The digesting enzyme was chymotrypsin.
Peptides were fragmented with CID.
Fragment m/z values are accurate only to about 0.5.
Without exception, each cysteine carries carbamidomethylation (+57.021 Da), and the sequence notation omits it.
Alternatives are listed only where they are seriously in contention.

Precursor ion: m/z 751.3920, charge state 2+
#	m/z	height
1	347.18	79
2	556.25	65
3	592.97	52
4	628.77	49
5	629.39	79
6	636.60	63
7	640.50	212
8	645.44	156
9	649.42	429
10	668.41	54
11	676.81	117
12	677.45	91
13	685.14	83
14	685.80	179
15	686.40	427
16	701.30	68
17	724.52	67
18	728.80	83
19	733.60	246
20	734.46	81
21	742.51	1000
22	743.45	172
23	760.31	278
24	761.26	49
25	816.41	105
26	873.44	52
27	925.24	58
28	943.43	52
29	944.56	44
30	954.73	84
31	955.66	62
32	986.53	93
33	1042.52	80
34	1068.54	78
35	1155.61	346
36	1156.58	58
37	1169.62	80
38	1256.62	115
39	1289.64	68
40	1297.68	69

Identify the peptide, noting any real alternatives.
LVTSDGKDPEITNL [99%]

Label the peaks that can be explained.
347.18 [y3 +TNL]; 686.40 [y6 +PEI]; 986.53 [y9 +GKD]; 1289.64 [y12 +TSD]; 645.44 [y12++]; 701.30 [b7]; 816.41 [b8 +D]; 1042.52 [b10 +PE]; 1155.61 [b11 +I]; 1256.62 [b12 +T]; 668.41 [y6-H2O]; 556.25 [b6-NH3]; 685.80 [b13++ or y13-H2O++]; 742.51 [precursor-H2O++]; 1156.58 [b11 13C]